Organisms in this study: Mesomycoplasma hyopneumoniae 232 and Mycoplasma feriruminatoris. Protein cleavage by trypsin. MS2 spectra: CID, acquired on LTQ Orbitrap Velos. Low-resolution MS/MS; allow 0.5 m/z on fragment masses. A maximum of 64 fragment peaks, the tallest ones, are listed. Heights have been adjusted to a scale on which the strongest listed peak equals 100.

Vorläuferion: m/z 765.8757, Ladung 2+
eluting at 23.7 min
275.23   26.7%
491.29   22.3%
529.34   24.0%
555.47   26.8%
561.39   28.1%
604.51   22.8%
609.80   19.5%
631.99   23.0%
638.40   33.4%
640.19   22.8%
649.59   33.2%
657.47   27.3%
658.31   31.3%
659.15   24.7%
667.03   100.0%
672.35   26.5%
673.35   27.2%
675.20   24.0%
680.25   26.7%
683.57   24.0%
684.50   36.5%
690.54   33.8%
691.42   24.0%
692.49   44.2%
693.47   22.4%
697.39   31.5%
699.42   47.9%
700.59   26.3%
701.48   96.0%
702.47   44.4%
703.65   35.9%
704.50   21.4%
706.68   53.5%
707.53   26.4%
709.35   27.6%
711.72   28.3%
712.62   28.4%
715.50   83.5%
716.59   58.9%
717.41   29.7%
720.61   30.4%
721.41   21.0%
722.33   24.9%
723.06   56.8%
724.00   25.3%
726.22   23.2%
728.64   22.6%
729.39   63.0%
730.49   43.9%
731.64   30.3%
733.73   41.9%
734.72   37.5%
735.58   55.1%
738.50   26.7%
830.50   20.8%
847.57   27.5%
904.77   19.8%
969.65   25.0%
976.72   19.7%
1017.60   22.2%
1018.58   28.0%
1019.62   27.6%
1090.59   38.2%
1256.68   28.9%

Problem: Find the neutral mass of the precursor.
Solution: Subtract 1.00728 from the m/z and multiply the result by 2: 1529.737 Da.

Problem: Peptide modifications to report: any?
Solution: No, nothing to report.

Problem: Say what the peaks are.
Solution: y2 = 275.23 | y4 = 491.29 | b5 = 555.47 | y5 = 604.51 | y11^2 = 667.03 | b6 = 684.50 | y12^2 = 715.50 | y6 = 733.73 | y7-17 = 830.50 | y7 = 847.57 | y8 = 976.72 | y9 = 1090.59 | b11 = 1256.68

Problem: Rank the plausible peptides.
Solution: TPNQNENELTDKK [99%]

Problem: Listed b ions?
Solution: b5, b6 and b11.